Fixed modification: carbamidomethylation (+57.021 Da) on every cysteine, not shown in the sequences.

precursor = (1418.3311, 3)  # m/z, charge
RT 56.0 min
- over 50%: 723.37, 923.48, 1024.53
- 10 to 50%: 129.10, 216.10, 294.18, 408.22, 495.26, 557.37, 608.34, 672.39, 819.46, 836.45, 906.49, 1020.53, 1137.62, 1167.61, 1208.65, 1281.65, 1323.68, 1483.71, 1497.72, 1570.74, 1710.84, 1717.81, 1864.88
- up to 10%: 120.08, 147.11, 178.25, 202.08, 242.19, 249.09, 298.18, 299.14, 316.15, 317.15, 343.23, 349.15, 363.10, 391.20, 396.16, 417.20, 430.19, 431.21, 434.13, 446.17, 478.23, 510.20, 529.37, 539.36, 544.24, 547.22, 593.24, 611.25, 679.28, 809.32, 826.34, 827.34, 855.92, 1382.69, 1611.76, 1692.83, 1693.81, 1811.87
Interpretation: KITTLDFSNFNTDNVTNTNTM(ox)FFSCDAITSLDLSNFK
ID confidence: 0.99
Modifications: oxidation on M21 | Calculated mass: 4251.9617 Da | Error: +2.3 ppm | Matched intensity: 94% | Cleavages seen: 30 of 36 | Neutral mass: 4251.971 Da
Peaks accounted for:
1024.53	y9
723.37	y6
923.48	y8
495.26	y4
608.34	y5
1570.74	y14
1137.62	y10
1208.65	y11
836.45	y7
672.39	b6
1323.68	y12
1717.81	y15
408.22	y3
1483.71	y13
1167.61	b10
129.10	y1-H2O
819.46	b7
216.10	int NT
294.18	y2
1020.53	b9
557.37	b5
1710.84	b15
1281.65	b11
1497.72	b13
906.49	b8
1864.88	y16
120.08	imm F
1382.69	b12
317.15	int TNT
1693.81	b15-NH3
391.20	y3-NH3
478.23	y4-NH3
529.37	a5
343.23	b3
396.16	int TM(ox)F
249.09	int TM(ox)
349.15	int FSN
147.11	y1
434.13	int SCDA
1611.76	b14
363.10	int SCD
316.15	int SLD
242.19	b2
202.08	int SN
431.21	int TTLD
1811.87	b16
299.14	int TNT-H2O
855.92	b15(2+)
1692.83	b15-H2O
417.20	int TSLD
430.19	int TDNV
510.20	int NTM(ox)F
539.36	b5-H2O

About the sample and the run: Sample: Prevotella intermedia ATCC 25611 = DSM 20706. Experimental condition: strain: ATCC 25611. Digestion: trypsin. Spectra were acquired on Orbitrap Fusion Lumos.